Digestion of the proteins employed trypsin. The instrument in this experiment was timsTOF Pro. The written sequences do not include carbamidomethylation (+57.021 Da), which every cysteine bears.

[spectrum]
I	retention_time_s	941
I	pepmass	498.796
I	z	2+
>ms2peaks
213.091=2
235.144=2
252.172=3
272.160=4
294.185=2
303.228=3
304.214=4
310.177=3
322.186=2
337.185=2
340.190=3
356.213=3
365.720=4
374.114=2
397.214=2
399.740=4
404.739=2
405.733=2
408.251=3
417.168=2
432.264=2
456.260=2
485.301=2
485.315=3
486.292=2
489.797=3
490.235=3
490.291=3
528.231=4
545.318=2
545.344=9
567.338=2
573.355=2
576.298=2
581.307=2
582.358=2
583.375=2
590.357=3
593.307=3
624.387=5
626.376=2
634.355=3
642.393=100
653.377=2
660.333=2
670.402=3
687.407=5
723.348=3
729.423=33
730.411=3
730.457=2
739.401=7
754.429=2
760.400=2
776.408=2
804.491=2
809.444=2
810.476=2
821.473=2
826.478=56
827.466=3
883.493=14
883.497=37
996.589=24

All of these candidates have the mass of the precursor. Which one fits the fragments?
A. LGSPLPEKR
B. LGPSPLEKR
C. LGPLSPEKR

Answer: B, LGPSPLEKR. Matches among the b and y ions: 4 for A, 6 for B and 4 for C.

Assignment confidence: 99%
Fragment ions: 337.185 -> b4-H2O; 356.213 -> y6-H2O++; 404.739 -> y7-H2O++; 432.264 -> y3; 489.797 -> parent-H2O++; 490.291 -> parent-NH3++; 545.344 -> y4; 624.387 -> y5-H2O; 642.393 -> y5; 729.423 -> y6; 809.444 -> y7-NH3; 826.478 -> y7; 883.497 -> y8; 996.589 -> parent